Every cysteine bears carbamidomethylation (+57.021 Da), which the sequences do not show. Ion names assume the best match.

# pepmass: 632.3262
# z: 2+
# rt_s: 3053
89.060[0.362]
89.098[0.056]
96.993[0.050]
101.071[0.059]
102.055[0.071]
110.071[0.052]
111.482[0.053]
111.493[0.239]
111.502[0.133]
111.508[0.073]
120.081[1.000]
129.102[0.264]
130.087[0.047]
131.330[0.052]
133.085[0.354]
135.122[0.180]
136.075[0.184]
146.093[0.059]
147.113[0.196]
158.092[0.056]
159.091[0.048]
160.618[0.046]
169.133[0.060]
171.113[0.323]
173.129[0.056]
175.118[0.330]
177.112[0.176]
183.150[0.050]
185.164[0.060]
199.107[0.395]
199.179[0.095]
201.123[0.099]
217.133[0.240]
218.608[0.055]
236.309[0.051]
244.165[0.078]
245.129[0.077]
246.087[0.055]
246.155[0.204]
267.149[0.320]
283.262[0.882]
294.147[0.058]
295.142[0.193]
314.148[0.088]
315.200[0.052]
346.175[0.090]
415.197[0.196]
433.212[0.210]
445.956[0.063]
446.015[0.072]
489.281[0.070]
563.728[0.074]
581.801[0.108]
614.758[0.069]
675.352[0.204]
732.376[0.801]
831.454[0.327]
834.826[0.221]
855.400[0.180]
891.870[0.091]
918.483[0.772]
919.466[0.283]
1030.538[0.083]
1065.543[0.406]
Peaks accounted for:
mz,ion
175.118,y_1 +R
489.281,y_4 +QSV
675.352,y_5 +W
732.376,y_6 +G
831.454,y_7 +V
918.483,y_8 +S
1065.543,y_9 +F
581.801,y_10^2 +P
199.107,b_2 +TP
346.175,b_3 +F
433.212,b_4 +S
158.092,y_1-17
415.197,b_4-18
171.113,a_2
217.133,internal PF-28
245.129,internal PF
101.071,imm Q
120.081,imm F
159.091,imm W
Best hit: TPFSVGWQSVR
Certainty: very high
Next best: none found
Modified residues: none | Protein's organism: Mus musculus | Neutral mass: 1262.638 Da | Order not fixed by the main ion series: Q8-V10

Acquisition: Taxonomy: Mus musculus. Sample conditions: medium: heavy lysine (13C6-lysine) diet. The proteins had been digested by trypsin. MS instrument: Q Exactive | fragmentation: HCD.